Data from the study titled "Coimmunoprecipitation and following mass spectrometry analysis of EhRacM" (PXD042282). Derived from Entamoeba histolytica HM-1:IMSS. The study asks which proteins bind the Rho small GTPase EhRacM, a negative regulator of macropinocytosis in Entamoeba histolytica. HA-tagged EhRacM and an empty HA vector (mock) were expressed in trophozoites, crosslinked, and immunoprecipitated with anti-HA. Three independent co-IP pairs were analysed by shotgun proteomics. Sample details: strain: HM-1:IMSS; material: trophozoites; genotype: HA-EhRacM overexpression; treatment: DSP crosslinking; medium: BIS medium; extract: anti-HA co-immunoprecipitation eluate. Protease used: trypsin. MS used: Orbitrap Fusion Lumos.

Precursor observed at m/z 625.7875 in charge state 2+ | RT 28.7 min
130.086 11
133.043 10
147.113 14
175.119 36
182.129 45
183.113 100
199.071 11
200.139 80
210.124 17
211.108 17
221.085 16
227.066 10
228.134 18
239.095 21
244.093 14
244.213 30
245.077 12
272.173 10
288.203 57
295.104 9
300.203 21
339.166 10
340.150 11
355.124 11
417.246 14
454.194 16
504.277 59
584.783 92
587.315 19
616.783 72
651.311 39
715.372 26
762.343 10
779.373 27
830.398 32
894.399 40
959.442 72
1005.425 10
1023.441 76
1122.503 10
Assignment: QVEDQM(+15.99)SELR
Match confidence: 99%
Modifications: oxidation on M6
Chemical formula: C49H83N15O21S
Theoretical neutral mass: 1249.5609 Da
Error: -0.3 ppm
Backbone bonds with an ion: 9 of 9
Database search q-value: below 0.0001
Protein: Structural maintenance of chromosomes protein (EHI_050790, C4LTU9)
Protein's organism: Entamoeba histolytica
Stretches of unproven order: none
Marked peaks:
130.086 11 ?
133.043 10 ?
147.113 14 ?
175.119 36 y(1)
182.129 45 ?
183.113 100 ?
199.071 11 ?
200.139 80 a(2)
210.124 17 b(2)-H2O
211.108 17 b(2)-NH3
221.085 16 ?
227.066 10 int. ED-H2O
228.134 18 b(2)
239.095 21 ?
244.093 14 int. DQ
244.213 30 ?
245.077 12 int. ED
272.173 10 ?
288.203 57 y(2)
295.104 9 ?
300.203 21 ?
339.166 10 b(3)-H2O
340.150 11 b(3)-NH3
355.124 11 ?
417.246 14 y(3)
454.194 16 b(4)-H2O
504.277 59 y(4)
584.783 92 ?
587.315 19 y(5)-CH4SO
616.783 72 p-H2O^2
651.311 39 y(5)
715.372 26 y(6)-CH4SO
762.343 10 y(6)-NH3
779.373 27 y(6)
830.398 32 y(7)-CH4SO
894.399 40 y(7)
959.442 72 y(8)-CH4SO
1005.425 10 y(8)-H2O
1023.441 76 y(8)
1122.503 10 y(9)